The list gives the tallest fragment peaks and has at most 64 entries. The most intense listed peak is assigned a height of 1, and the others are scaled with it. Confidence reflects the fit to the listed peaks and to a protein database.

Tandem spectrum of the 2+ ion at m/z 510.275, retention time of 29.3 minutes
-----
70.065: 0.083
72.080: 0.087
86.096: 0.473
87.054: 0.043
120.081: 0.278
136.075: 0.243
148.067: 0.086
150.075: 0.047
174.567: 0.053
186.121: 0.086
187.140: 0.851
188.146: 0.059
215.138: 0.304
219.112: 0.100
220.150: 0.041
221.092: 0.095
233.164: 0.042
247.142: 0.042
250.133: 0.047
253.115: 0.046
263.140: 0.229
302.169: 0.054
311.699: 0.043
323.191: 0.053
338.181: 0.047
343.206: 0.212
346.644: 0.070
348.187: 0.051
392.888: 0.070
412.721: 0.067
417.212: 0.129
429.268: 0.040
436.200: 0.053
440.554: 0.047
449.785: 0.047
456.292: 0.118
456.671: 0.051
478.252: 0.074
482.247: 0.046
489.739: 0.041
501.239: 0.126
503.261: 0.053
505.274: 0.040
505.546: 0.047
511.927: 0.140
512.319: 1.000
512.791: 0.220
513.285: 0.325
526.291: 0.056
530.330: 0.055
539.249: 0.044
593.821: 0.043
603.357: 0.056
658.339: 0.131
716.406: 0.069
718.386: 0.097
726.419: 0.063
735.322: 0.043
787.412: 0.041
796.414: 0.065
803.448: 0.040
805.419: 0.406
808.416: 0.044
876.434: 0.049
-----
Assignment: TLSDFLPAR (0.99)
Intensity explained: 27%; Taxon: Methylotuvimicrobium alcaliphilum
Peak annotations:
  70.065 imm(P)
  86.096 imm(L/I)
  120.081 imm(F)
  215.138 b2+
  302.169 b3+
  343.206 y3+
  456.292 y4+
  603.357 y5+
  718.386 y6+
  787.412 y7-H2O+
  805.419 y7+

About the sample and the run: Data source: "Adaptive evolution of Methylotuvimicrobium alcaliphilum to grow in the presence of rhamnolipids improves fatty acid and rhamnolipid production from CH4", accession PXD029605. The sample derives from Methylotuvimicrobium alcaliphilum 20Z. Batch cultures in 10 ml Pi medium (3% NaCl) under methane:air at 30°C; cells harvested at 24 and 48 h, stored at −80°C; whole-proteome digestion and LC-MS/MS per published protocol; label-free NSAF quantification. Sample details: material: cells; medium: Pi medium with methane. Cleaved with trypsin. Tandem mass spectra were obtained on 6550 iFunnel Q-TOF LC/MS.